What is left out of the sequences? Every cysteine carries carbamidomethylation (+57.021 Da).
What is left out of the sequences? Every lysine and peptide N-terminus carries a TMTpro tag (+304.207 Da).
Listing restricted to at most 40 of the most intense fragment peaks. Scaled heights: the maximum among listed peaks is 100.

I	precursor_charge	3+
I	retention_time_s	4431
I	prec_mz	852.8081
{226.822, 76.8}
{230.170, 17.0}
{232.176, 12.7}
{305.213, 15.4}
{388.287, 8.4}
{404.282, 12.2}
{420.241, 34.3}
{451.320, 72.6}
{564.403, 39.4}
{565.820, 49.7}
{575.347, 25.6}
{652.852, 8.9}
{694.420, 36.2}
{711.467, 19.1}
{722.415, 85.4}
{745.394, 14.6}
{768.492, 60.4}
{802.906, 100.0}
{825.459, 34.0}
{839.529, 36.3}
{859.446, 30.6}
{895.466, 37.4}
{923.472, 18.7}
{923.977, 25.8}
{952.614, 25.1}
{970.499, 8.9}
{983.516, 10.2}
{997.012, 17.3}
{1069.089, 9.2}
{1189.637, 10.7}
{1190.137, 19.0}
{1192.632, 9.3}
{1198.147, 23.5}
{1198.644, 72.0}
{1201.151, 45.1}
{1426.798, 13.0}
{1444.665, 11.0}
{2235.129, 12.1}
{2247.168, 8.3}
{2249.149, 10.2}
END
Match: DYKDSSGQDLAGFLK, confident, 99%
Calculated mass: 2555.4053 Da
Precursor mass error: -1.1 ppm
Bonds covered: 10 of 14
Protein match: UDP-N-acetylmuramoyl-tripeptide--D-alanyl-D-alanine ligase (murF, Q6MIF5)
Location: 428-442
Organism: Bdellovibrio bacteriovorus
Residues whose order the peaks leave open: Y2-D4, G7-Q8
Peak identities: b9++ at 802.906 | y1+ at 451.320 | y4+ at 768.492 | b4++ at 565.820 | y2+ at 564.403 | y5+ at 839.529 | b1+ at 420.241 | b10++ at 859.446 | b12++ 13C at 923.977 | y6+ at 952.614 | y3+ at 711.467 | b12++ at 923.472 | b13++ at 997.012 | whole tag at 305.213 | b8++ at 745.394 | y14++ at 1069.089 | b6++ at 652.852

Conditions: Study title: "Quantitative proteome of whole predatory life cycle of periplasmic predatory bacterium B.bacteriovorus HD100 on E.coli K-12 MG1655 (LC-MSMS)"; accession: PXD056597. Species sampled: Bdellovibrio bacteriovorus HD100. Recorded for this sample: strain: HD100 and K-12 MG1655; material: cell pellet; genotype: wild type; medium: Ca/HEPES buffer. Proteins were proteolysed with trypsin. What were the spectra measured on? Orbitrap Fusion Lumos.